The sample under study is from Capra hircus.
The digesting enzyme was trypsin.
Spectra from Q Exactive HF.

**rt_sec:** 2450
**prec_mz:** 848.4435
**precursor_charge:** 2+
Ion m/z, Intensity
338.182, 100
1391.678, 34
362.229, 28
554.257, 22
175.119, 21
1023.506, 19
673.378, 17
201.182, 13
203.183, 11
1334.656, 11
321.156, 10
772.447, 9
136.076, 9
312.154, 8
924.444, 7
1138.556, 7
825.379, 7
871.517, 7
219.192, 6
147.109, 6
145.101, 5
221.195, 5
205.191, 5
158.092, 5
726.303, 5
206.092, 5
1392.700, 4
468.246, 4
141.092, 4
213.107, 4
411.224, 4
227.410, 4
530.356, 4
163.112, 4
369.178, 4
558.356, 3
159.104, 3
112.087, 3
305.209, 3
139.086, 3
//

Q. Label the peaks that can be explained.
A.
- y1 +R, 175.119
- y2 +Y, 338.182
- y4 +TD, 554.257
- y6 +GD, 726.303
- y7 +V, 825.379
- y8 +V, 924.444
- y9 +V, 1023.506
- y10 +D, 1138.556
- y12 +PV, 1334.656
- b1 +[iTRAQ8plex]-G, 362.229
- b3 +PV, 558.356
- b4 +D, 673.378
- b5 +V, 772.447
- b6 +V, 871.517
- y1-NH3, 158.092
- y2-NH3, 321.156
- a3, 530.356
- int PVD, 312.154
- int PVDV, 411.224
- immonium R-NH3, 112.087
- immonium Y, 136.076

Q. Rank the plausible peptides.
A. {"[iTRAQ8plex]-GPVDVVVGDTDYR": 0.99}

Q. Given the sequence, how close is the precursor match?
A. Compared with the calculated m/z (848.4464), the error amounts to -3.4 ppm.

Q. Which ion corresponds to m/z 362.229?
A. The ion b1 gives the peak at m/z 362.229; it corresponds to the first residue (G), charge 1+.